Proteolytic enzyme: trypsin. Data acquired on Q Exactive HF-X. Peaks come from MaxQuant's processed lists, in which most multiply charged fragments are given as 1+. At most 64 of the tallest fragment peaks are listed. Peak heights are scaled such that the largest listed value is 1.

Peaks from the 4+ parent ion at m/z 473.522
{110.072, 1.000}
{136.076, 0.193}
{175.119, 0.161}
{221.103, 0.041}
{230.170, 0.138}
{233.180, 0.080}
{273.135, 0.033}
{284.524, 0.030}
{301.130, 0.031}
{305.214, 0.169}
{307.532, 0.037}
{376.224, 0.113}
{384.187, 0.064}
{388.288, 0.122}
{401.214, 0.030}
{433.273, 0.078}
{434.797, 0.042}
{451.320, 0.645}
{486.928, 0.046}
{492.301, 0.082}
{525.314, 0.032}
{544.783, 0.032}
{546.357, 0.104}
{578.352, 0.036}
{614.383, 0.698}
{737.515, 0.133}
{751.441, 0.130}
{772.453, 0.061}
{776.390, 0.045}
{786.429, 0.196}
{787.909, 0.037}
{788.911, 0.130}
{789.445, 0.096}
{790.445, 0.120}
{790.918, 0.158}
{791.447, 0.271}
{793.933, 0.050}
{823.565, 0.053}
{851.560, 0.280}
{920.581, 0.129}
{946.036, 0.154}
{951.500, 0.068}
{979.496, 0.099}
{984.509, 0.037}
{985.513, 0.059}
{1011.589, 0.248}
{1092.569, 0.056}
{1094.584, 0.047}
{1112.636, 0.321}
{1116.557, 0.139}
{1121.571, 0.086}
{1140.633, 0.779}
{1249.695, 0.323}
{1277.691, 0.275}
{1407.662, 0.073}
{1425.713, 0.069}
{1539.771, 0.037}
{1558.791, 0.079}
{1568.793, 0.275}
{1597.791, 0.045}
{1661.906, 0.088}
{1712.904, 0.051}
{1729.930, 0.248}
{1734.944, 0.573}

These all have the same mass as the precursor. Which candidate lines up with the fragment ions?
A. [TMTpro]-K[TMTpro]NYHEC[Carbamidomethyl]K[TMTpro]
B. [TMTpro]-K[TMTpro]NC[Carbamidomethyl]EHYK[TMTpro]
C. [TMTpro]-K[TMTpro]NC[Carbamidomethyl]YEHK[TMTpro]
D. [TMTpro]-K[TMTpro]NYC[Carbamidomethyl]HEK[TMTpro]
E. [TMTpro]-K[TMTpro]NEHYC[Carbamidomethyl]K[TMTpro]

Choose B, [TMTpro]-K[TMTpro]NC[Carbamidomethyl]EHYK[TMTpro]. For the b and y ions, the match counts are 3 for A, 9 for B, 4 for C, 3 for D and 3 for E.

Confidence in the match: almost certain, 99%
Labelled peaks:
- 110.072: imm(H)
- 136.076: imm(Y)
- 273.135: internal HY-CO
- 301.130: internal HY
- 305.214: whole tag
- 376.224: y3 2+
- 451.320: y1
- 614.383: y2
- 737.515: b1
- 751.441: y3
- 823.565: a2
- 851.560: b2
- 946.036: p 2+
- 1011.589: b3
- 1112.636: a4
- 1140.633: b4
- 1249.695: a5
- 1277.691: b5